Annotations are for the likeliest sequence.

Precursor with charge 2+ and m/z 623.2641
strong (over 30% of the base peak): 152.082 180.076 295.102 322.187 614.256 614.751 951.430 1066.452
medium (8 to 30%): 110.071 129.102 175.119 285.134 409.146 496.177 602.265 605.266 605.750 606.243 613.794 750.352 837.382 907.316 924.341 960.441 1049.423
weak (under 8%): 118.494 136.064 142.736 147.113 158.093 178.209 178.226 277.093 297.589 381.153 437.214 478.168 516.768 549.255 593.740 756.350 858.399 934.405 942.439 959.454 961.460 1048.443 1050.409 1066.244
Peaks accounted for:
| m/z | ion |
|---|---|
| 175.119 | y1 |
| 322.187 | y2 |
| 437.214 | y3 |
| 750.352 | y6 |
| 837.382 | y7 |
| 951.430 | y8 |
| 1066.452 | y9 |
| 180.076 | b1 |
| 295.102 | b2 |
| 409.146 | b3 |
| 496.177 | b4 |
| 924.341 | b8 |
| 158.093 | y1-NH3 |
| 605.266 | y5-NH3 |
| 934.405 | y8-NH3 |
| 1048.443 | y9-H2O |
| 1049.423 | y9-NH3 |
| 277.093 | b2-H2O |
| 478.168 | b4-H2O |
| 907.316 | b8-NH3 |
| 152.082 | a1 |
| 381.153 | a3 |
| 614.256 | precursor-H2O++ |
| 614.751 | precursor-NH3++ |
| 110.071 | imm(H) |
Hits: {"[Acetyl]-HDNSQGQDFR": "85%"}
Mods: acetylation on the N-terminus | Theoretical neutral mass: 1244.5170 Da | Mass error: -2.7 ppm | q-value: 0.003 | Measured neutral mass: 1244.514 Da | Residues whose order the peaks leave open: Q5-Q7

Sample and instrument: Conditions of this sample: run type: standard; material: synthetic tryptic peptide pool. How were the spectra acquired? On Orbitrap Fusion ETD, using HCD. The peptides are synthetic standards.